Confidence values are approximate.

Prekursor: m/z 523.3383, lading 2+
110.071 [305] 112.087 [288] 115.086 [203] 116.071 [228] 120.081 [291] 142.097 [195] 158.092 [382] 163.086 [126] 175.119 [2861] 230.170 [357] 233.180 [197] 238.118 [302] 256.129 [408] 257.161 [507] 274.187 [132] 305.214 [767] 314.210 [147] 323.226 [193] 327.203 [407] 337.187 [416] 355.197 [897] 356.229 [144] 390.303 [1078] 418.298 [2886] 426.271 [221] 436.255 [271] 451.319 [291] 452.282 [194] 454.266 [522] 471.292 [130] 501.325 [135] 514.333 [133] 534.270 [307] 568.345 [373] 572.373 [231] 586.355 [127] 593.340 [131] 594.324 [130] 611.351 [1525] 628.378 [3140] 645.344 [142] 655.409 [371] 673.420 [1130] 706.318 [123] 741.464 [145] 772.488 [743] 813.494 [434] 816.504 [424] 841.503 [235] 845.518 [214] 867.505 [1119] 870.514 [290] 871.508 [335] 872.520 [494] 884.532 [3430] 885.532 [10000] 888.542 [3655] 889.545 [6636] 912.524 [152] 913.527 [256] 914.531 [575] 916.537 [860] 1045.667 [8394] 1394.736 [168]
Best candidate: [TMTpro]-LPGTVVR (80%); else [TMTpro]-IPGTVVR (20%)
Ion assignments (first sequence):
110.071 [305][unassigned] 112.087 [288][Imm-R-NH3] 115.086 [203][unassigned] 116.071 [228][unassigned] 120.081 [291][unassigned] 142.097 [195][unassigned] 158.092 [382][y1-NH3+] 163.086 [126][unassigned] 175.119 [2861][y1+] 230.170 [357][unassigned] 233.180 [197][unassigned] 238.118 [302][internal PGT-H2O] 256.129 [408][internal PGT] 257.161 [507][y2-NH3+] 274.187 [132][y2+] 305.214 [767][cleaved tag] 314.210 [147][unassigned] 323.226 [193][unassigned] 327.203 [407][unassigned] 337.187 [416][unassigned] 355.197 [897][internal PGTV] 356.229 [144][y3-NH3+] 390.303 [1078][a1+] 418.298 [2886][b1+] 426.271 [221][unassigned] 436.255 [271][unassigned] 451.319 [291][unassigned] 452.282 [194][unassigned] 454.266 [522][internal PGTVV] 471.292 [130][unassigned] 501.325 [135][unassigned] 514.333 [133][p-H2O++] 534.270 [307][unassigned] 568.345 [373][unassigned] 572.373 [231][b3+] 586.355 [127][unassigned] 593.340 [131][unassigned] 594.324 [130][unassigned] 611.351 [1525][y6-NH3+] 628.378 [3140][y6+] 645.344 [142][unassigned] 655.409 [371][b4-H2O+] 673.420 [1130][b4+] 706.318 [123][unassigned] 741.464 [145][unassigned] 772.488 [743][b5+] 813.494 [434][unassigned] 816.504 [424][unassigned] 841.503 [235][unassigned] 845.518 [214][unassigned] 867.505 [1119][unassigned] 870.514 [290][unassigned] 871.508 [335][unassigned] 872.520 [494][unassigned] 884.532 [3430][unassigned] 885.532 [10000][unassigned] 888.542 [3655][unassigned] 889.545 [6636][unassigned] 912.524 [152][unassigned] 913.527 [256][unassigned] 914.531 [575][unassigned] 916.537 [860][unassigned] 1045.667 [8394][p+] 1394.736 [168][unassigned]

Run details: The sample is from Rattus norvegicus. Experimental condition: material: hippocampus; time: aged (70 weeks old at start); tmt mix: ethanol gavage and water gavage rats; fraction: 10. The sample was digested using trypsin. The instrument in this experiment was Q Exactive HF.